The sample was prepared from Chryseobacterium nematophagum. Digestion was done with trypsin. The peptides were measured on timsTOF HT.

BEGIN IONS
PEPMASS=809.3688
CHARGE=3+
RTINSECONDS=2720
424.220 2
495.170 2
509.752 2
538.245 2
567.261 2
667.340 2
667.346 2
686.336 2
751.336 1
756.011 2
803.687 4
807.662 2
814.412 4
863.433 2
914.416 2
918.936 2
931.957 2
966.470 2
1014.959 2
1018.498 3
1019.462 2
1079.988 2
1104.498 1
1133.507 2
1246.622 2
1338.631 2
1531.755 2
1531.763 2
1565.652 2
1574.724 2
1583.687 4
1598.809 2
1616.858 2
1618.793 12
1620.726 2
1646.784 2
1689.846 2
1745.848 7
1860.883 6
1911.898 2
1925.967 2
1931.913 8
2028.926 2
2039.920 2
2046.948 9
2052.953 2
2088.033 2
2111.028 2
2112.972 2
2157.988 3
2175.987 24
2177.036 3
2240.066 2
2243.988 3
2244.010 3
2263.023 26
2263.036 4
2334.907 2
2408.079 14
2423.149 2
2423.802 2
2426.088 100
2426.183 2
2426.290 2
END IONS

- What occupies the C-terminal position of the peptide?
  Lysine, written K.

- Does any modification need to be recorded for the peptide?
  Yes, this peptide has deamidation on N12.

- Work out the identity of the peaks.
  y_3 (424.220), y_5 (667.340), y_6 (814.412), y_8 (1018.498), y_8^2 (509.752), y_9^2 (567.261), y_10 (1246.622), y_12 (1531.755), y_13 (1646.784), y_14 (1745.848), y_15 (1860.883), y_16 (1931.913), y_16^2 (966.470), y_17 (2046.948), y_18 (2175.987), y_19 (2263.023), b_4 (495.170), y_17-H2O (2028.926), y_17-H2O^2 (1014.959), y_18-H2O (2157.988), y_18-NH3^2 (1079.988), p-NH3^3 (803.687), p (2426.088)

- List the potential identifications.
  1) YSEDADVDRELN(+0.98)GFFKDNYK [firm, 98%]